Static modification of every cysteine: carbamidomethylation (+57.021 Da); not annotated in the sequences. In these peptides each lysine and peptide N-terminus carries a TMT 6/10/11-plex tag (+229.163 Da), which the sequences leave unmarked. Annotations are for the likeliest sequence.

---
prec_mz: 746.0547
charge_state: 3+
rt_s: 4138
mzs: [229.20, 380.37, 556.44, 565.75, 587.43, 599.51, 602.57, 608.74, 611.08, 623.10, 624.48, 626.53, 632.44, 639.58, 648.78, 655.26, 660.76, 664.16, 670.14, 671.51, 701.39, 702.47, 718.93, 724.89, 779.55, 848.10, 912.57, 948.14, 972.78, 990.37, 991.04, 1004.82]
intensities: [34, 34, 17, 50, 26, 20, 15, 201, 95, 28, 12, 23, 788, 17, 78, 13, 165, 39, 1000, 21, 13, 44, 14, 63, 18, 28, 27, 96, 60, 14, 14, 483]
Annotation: {"y2 +PL": 229.20, "b1 +K": 587.43, "b3²⁺ +GD": 380.37, "b11²⁺": 848.10, "b11³⁺": 565.75, "b12²⁺ +E": 912.57, "b12³⁺": 608.74, "b13²⁺ +A": 948.14, "b13³⁺": 632.44, "b14²⁺ +L": 1004.82, "b14³⁺": 670.14, "b15³⁺ +P": 702.47, "b2-H2O": 626.53}
Leading candidate: KGDTFSCM[+15.9949]VGHEALPL (confidence 0.99)
PTMs: oxidation on M8 | Molecular formula: C92[13C]8H160N22[15N]2O29S2 | Monoisotopic mass: 2235.1434 Da | Mass error: -0.5 ppm | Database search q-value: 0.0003 | Taxon: Homo sapiens | Neutral mass: 2235.142 Da

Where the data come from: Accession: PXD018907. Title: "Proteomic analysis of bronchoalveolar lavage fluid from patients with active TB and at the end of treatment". Species: Homo sapiens. Protease: trypsin. MS instrument: Orbitrap Fusion Lumos | fragmentation: CID. Fragment masses are of low resolution, good to about 0.5 m/z.